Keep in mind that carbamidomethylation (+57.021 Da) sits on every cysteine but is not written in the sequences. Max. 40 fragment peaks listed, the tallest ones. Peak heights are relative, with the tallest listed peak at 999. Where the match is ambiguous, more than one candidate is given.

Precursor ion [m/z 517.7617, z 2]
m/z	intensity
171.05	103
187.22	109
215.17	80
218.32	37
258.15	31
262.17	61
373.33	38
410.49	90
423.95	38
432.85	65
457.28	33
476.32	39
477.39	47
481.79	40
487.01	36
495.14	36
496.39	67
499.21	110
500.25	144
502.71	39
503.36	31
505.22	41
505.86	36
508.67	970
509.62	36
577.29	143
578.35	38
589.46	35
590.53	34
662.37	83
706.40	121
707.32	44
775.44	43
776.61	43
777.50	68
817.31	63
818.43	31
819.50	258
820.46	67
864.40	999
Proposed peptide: AVSDFPAEAK [secure]
Chemical formula: C46H71N11O16
Error: +0.8 ppm
Intensity explained: 55%
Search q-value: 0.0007
Measured neutral mass: 1033.509 Da
Cleavage: one end was not made by the enzyme
Stretches of unproven order: A1-V2, F5-E8, A9-K10
Peak annotations:
662.37 → y6
777.50 → y7
864.40 → y8
432.85 → y8++
171.05 → b2
258.15 → b3
817.31 → b8
508.67 → precursor-H2O++
818.43 → b8 isotope

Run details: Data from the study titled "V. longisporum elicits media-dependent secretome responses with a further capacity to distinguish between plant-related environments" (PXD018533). The biological source of the sample is Verticillium longisporum. Sample conditions: strain: Vl43; material: culture supernatant (exoproteome); medium: simulated xylem medium; time: 4 days in test medium after 4 days pre-culture. Digested with trypsin. Fragmentation was carried out by CID, with LTQ Orbitrap Velos as the instrument. Fragment masses are of low resolution, good to about 0.5 m/z.